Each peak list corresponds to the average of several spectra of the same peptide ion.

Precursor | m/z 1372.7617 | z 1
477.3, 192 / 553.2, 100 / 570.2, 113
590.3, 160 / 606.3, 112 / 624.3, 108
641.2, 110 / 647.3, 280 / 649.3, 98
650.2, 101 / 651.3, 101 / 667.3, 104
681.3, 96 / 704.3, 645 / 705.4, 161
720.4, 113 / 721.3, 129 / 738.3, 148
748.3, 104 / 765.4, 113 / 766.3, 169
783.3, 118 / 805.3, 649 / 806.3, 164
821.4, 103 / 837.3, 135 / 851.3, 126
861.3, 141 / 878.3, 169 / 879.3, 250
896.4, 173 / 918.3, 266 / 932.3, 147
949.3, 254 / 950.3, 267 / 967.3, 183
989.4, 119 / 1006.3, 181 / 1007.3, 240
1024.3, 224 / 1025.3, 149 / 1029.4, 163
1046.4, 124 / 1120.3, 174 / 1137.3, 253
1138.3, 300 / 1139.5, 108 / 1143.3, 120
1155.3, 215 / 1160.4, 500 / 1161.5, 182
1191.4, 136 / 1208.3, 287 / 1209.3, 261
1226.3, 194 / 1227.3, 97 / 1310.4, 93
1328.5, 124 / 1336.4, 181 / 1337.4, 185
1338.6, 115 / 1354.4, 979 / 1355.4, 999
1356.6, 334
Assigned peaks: 647.3 is y7; 704.3 is y8; 805.3 is y9; 918.3 is y10; 1046.4 is y11; 1160.4 is y12; 783.3 is b8; 896.4 is b9; 967.3 is b10; 1024.3 is b11; 1155.3 is b12; 878.3 is b9-H2O; 949.3 is b10-H2O; 1006.3 is b11-H2O; 1137.3 is b12-H2O; 1354.4 is precursor-H2O; 1355.4 is precursor-NH3; 705.4 is y8 isotope; 806.3 is y9 isotope; 1025.3 is b11 isotope; 1161.5 is y12 isotope
Interpretation: VINQLTGGLAGMAK
How sure: 99%
PTMs: none | Molecular formula: C59H105N17O18S | Backbone bonds with an ion: 11 of 13 | Order not fixed by the main ion series: V1-I2, A13-K14

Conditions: Sampled organism(s): Escherichia coli. The data were collected using CID fragmentation. Fragment masses are of low resolution, good to about 0.5 m/z.